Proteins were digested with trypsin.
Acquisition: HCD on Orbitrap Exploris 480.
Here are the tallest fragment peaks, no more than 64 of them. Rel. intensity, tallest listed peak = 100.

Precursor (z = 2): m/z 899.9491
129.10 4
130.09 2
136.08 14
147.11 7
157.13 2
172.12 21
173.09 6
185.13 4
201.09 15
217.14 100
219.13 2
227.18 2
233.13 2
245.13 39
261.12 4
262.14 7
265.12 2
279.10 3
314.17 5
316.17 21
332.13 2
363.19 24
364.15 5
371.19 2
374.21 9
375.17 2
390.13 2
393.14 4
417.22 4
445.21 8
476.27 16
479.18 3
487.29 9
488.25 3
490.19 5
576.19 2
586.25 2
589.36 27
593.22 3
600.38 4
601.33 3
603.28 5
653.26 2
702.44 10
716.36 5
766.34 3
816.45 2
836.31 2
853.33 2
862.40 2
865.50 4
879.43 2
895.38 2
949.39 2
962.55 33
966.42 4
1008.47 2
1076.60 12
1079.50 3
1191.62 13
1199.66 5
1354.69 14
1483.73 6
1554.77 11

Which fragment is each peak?
147.11 -> y1; 262.14 -> y2; 363.19 -> y3; 476.27 -> y4; 589.36 -> y5; 702.44 -> y6; 865.50 -> y7; 962.55 -> y8; 1076.60 -> y9; 1191.62 -> y10; 1354.69 -> y11; 1483.73 -> y12; 1554.77 -> y13; 245.13 -> b2; 316.17 -> b3; 445.21 -> b4; 129.10 -> y1-H2O; 130.09 -> y1-NH3; 217.14 -> a2; 417.22 -> a4; 157.13 -> internal-IA-CO; 173.09 -> internal-AE-CO; 185.13 -> internal-IA; 201.09 -> internal-AE; 227.18 -> internal-IL; 233.13 -> internal-PY-CO; 261.12 -> internal-PY; 279.10 -> internal-YD; 314.17 -> internal-IAE; 364.15 -> internal-AEY; 374.21 -> internal-PYI; 375.17 -> internal-NPY; 393.14 -> internal-YDN; 479.18 -> internal-AEYD; 487.29 -> internal-PYIL; 488.25 -> internal-NPYI; 490.19 -> internal-YDNP; 600.38 -> internal-PYILI; 136.08 -> Y immonium

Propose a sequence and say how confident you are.
MIAEYDNPYILITDK
Conf.: secure, 99%